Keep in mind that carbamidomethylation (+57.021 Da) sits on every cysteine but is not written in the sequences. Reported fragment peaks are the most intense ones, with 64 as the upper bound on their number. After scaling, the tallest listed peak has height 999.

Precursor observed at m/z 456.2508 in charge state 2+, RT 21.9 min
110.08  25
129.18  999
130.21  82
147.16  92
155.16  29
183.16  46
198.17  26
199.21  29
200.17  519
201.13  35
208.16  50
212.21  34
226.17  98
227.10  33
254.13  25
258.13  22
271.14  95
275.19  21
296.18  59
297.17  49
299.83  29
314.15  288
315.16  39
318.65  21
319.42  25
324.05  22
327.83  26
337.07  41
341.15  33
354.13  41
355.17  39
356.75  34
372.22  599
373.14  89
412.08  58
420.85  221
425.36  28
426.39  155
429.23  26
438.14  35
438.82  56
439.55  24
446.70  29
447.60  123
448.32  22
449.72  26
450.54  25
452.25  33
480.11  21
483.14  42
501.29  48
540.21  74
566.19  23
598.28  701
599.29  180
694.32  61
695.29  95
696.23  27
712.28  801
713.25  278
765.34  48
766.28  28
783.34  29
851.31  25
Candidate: AKNPEPQK - near certain
Elemental formula: C39H66N12O13; Calculated monoisotopic mass: 910.4872 Da; Mass error: -0.2 ppm; Bond coverage: 7 of 7; Source protein: Ankyrin repeat domain-containing protein 11 (Ankrd11, E9Q4F7); Residues: 331-338; Organism: Mus musculus
Matched peaks:
  129.18 y1-H2O
  712.28 y6
  598.28 y5
  372.22 y3
  200.17 b2
  314.15 b3
  713.25 y6 13C
  420.85 y7^2
  599.29 y5 13C
  695.29 y6-NH3
  271.14 b5^2
  147.16 y1
  373.14 y3 13C
  540.21 b5
  694.32 y6-H2O
  296.18 b3-H2O
  501.29 y4
  765.34 b7
  183.16 b2-NH3
  766.28 b7 13C
  696.23 y6-NH3 13C
  258.13 y2-NH3
  275.19 y2

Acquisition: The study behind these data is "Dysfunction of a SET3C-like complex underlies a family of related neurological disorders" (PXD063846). The sample analysed here came from Mus musculus. Sample conditions: material: cells; treatment: bait: wild-type EGFP-ANKRD11. Digestion: trypsin. Fragmentation method: HCD. The fragment scans are low resolution (about ±0.5 m/z).